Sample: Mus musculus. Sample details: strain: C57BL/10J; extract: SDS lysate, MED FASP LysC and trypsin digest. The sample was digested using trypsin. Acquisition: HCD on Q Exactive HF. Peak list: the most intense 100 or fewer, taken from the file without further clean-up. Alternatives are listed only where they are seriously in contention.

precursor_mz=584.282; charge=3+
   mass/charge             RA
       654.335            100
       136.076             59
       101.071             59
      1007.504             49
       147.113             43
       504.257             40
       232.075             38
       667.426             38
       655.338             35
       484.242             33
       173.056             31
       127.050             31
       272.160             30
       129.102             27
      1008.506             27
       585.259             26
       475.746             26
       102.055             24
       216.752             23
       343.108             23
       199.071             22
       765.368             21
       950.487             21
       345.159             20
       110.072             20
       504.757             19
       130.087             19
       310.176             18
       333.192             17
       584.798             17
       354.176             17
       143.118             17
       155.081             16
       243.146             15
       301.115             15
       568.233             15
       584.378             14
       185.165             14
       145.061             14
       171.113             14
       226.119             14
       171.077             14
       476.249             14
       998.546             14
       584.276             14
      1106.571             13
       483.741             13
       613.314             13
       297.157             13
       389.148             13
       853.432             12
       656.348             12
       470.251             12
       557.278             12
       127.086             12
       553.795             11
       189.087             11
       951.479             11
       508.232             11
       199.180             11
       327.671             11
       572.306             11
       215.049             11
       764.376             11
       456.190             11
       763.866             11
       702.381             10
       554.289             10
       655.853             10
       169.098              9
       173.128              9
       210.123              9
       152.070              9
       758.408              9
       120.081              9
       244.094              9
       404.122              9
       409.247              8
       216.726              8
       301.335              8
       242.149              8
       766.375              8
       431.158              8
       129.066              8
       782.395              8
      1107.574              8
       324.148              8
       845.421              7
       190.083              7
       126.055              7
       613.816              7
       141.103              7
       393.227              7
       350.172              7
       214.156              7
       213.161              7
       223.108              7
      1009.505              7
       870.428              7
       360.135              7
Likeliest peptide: GDQCQLVGPAQPSHWK - 0.99
Modifications: none
Molecular formula: C76H115N23O23S
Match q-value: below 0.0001
From protein: Plectin (Plec, Q9QXS1)
Location: 970-985
Protein's organism: Mus musculus
Stretches of unproven order: G1-D2, Q5-L6
Fragment ions: {"101.071": "immonium Q", "110.072": "immonium H", "129.102": "y1-H2O", "130.087": "y1-NH3", "145.061": "a2", "147.113": "y1", "173.056": "b2", "226.119": "internal GPA", "297.157": "internal PAQ", "301.115": "b3", "327.671": "y5++", "333.192": "y2", "345.159": "internal CQL", "354.176": "internal GPAQ", "360.135": "internal QCQ", "404.122": "b4", "470.251": "y3", "475.746": "y8++", "476.249": "y8++ M+1", "504.257": "y9++", "504.757": "y9++ M+1", "508.232": "internal PSHW", "553.795": "y10++", "557.278": "y4", "654.335": "y5", "655.338": "y5 M+1", "765.368": "y6-NH3", "766.375": "y6-NH3 M+1", "782.395": "y6", "853.432": "y7", "950.487": "y8", "1007.504": "y9", "1008.506": "y9 M+1", "1009.505": "y9 M+2", "1106.571": "y10", "1107.574": "y10 M+1"}